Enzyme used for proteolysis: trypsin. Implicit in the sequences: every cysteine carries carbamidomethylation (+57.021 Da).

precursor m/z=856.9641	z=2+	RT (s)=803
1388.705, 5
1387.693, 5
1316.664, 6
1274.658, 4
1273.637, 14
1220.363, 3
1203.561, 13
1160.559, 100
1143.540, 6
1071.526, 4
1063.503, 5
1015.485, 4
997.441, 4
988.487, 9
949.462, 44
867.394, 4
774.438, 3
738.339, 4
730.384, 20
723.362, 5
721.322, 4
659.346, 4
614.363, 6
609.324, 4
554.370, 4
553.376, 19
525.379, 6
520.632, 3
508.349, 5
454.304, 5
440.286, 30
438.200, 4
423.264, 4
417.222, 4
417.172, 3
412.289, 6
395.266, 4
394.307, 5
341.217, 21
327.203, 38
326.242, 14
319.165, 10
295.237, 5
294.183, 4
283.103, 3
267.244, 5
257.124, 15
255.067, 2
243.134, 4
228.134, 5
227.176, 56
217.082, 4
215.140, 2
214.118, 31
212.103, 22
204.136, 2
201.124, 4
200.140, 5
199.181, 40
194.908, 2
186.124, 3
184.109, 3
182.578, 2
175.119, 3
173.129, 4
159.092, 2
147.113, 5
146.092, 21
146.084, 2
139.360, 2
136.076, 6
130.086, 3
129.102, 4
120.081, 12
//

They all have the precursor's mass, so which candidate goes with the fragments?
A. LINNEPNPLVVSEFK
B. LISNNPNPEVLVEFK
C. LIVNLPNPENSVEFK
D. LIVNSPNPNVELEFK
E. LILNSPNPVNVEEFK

C
Matched ions (b and y): 5 for A, 3 for B, 13 for C, 7 for D and 4 for E.

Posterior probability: 99%
Matched peaks:
* 1160.559 = y10
* 227.176 = b2
* 949.462 = y8
* 199.181 = a2
* 327.203 = int(IVN)
* 214.118 = int(VN)
* 440.286 = b4
* 212.103 = int(PN)
* 553.376 = b5
* 326.242 = b3
* 1273.637 = y11
* 120.081 = imm(F)
* 1143.540 = y10-NH3
* 412.289 = a4
* 525.379 = a5
* 1388.705 = y12 13C
* 200.140 = int(NL-CO)
* 147.113 = y1
* 723.362 = y6
* 228.134 = int(NL)
* 1063.503 = y9
* 1387.693 = y12
* 554.370 = b5 13C
* 129.102 = y1-H2O
* 1274.658 = y11 13C
* 423.264 = b4-NH3
* 609.324 = y5
* 294.183 = y2
* 438.200 = int(PNPE)
* 130.086 = y1-NH3
* 186.124 = int(VN-CO)
* 184.109 = int(PN-CO)